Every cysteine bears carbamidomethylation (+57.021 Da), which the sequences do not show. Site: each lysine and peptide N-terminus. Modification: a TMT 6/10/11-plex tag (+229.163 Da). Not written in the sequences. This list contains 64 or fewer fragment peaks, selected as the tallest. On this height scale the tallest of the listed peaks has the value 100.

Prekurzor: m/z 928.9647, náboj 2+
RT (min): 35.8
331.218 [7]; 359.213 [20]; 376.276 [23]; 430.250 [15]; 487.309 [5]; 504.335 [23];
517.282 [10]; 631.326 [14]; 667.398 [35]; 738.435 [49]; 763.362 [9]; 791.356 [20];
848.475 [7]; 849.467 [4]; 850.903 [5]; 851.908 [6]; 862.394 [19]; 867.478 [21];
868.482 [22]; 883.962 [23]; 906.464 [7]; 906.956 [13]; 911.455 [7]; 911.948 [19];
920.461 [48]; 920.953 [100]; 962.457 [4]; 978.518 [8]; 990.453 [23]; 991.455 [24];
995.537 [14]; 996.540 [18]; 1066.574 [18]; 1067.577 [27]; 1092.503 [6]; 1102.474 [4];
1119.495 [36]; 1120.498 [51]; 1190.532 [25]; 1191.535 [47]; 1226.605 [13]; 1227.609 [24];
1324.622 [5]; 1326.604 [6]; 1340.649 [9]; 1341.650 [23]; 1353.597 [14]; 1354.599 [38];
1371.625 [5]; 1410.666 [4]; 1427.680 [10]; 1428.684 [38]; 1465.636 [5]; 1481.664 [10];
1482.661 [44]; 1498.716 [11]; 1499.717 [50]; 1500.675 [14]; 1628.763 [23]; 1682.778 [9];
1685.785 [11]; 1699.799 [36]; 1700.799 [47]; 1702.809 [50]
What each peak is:
m/z 376.276: y1 +K
m/z 504.335: y2 +Q
m/z 667.398: y3 +Y
m/z 738.435: y4 +A
m/z 867.478: y5 +E
m/z 995.537: y6 +Q
m/z 1066.574: y7 +A
m/z 1226.605: y8 +C
m/z 1340.649: y9 +N
m/z 1427.680: y10 +S
m/z 1498.716: y11 +A
m/z 359.213: b1 +E
m/z 430.250: b2 +A
m/z 517.282: b3 +S
m/z 631.326: b4 +N
m/z 791.356: b5 +C
m/z 862.394: b6 +A
m/z 990.453: b7 +Q
m/z 1119.495: b8 +E
m/z 1190.532: b9 +A
m/z 1353.597: b10 +Y
m/z 1481.664: b11 +Q
m/z 487.309: y2-NH3
m/z 849.467: y5-H2O
m/z 978.518: y6-NH3
m/z 1410.666: y10-NH3
m/z 1102.474: b8-NH3
m/z 331.218: a1
m/z 763.362: a5
m/z 962.457: a7
m/z 868.482: y5 iso1
m/z 991.455: b7 iso1
Assignment: EASNCAQEAYQK (0.99)
PTMs: only the fixed ones; Elemental formula: C72[13C]8H127N19[15N]2O27S; Monoisotopic mass: 1855.9140 Da; Matched intensity: 39%; Cleavages seen: 11 of 11; Source protein: 14-3-3 protein I (14-3-3I, C0H4V6); Measured neutral mass: 1855.915 Da; Order not fixed by the main ion series: none

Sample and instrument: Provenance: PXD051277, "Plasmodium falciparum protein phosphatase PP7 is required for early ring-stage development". The origin of the sample is Plasmodium falciparum 3D7. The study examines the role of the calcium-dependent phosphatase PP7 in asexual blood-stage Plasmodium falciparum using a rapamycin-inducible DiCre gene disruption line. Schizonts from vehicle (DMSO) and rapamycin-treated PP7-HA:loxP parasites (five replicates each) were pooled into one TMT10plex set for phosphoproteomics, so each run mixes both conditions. The sample: strain: 3D7 DiCre PP7-HA:loxP; material: schizonts (saponin-lysed parasite pellet); medium: RPMI 1640 with Albumax II in human erythrocytes; extract: SMOAC phosphopeptide enrichment, basic reversed-phase fractionation; tmt channels: vehicle (DMSO) vs rapamycin-induced PP7 disruption, 5 each; fraction: fraction 4. Digestion: trypsin. Fragmentation: CID; instrument: Orbitrap Eclipse.